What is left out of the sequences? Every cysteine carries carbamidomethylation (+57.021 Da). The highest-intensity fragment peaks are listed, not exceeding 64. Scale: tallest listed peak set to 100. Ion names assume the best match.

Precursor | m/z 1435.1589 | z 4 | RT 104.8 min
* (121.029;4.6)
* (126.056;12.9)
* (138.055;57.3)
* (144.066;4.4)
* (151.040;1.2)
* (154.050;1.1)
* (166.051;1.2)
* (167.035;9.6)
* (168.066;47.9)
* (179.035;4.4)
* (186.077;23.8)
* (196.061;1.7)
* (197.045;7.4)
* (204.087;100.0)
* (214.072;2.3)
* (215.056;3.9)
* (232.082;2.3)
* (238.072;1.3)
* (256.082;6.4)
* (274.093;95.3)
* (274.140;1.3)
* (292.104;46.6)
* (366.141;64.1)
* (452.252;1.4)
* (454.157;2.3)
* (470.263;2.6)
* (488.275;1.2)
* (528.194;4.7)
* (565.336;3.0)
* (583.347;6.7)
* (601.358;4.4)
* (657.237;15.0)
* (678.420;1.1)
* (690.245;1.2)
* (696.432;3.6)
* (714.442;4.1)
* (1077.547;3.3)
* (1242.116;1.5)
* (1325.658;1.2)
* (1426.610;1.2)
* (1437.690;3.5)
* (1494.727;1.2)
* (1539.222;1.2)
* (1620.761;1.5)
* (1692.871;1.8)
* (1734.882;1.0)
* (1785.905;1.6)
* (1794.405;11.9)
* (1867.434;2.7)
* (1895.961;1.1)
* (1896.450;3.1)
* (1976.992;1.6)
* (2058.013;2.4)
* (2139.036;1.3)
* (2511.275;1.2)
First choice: no confident match
Precursor neutral mass: 5736.606 Da

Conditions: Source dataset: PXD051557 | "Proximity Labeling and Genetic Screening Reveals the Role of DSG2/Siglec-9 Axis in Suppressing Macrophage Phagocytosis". The sample material stems from Homo sapiens. Peptides were produced with trypsin as the protease. Fragmentation: HCD; instrument: Q Exactive.